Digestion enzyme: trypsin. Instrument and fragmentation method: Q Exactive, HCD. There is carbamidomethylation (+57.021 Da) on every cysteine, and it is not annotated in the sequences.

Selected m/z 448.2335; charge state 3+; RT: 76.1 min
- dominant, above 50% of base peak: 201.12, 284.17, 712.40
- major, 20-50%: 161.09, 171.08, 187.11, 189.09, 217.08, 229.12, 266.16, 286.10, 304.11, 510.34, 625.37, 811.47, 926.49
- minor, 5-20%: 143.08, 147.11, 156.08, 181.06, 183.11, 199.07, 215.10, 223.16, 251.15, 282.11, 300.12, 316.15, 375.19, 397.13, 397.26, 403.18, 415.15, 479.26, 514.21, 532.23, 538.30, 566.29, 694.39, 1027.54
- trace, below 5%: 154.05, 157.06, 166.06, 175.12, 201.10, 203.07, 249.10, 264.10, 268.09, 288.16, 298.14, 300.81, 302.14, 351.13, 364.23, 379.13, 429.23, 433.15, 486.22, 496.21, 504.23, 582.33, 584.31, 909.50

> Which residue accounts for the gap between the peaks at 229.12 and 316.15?
Observed 87.03, residue mass 87.03, matched to serine (S).

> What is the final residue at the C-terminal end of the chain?
K, that is, lysine.

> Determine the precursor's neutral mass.
Computed: 1341.679 Da. Method: (m/z − 1.00728) × 3.

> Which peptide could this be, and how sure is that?
VESTDVSDLLHK, 99%

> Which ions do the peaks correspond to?
y1+ (147.11), int(ST-CO) (161.09), int(ST-H2O) (171.08), int(VS) (187.11), int(ST) (189.09), int(ES-H2O) (199.07), a2+ (201.12), int(SD) (203.07), int(DV) (215.10), int(ES) (217.08), int(LH-CO) (223.16), b2+ (229.12), int(LH) (251.15), y2-H2O+ (266.16), y2+ (284.17), int(STD-H2O) (286.10), a3+ (288.16), b3-H2O+ (298.14), int(DVS) (302.14), int(STD) (304.11), b3+ (316.15), int(LLH) (364.23), y3+ (397.26), int(STDV) (403.18), int(DLLH) (479.26), a5+ (504.23), y4+ (510.34), b5-H2O+ (514.21), b5+ (532.23), y5+ (625.37), y6-H2O+ (694.39), y6+ (712.40), y7+ (811.47), y8+ (926.49), y9+ (1027.54)

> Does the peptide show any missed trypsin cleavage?
Missed cleavages: none.

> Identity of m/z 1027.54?
At m/z 1027.54 the ion is y9+, which denotes the last 9 residues (TDVSDLLHK), charge 1+.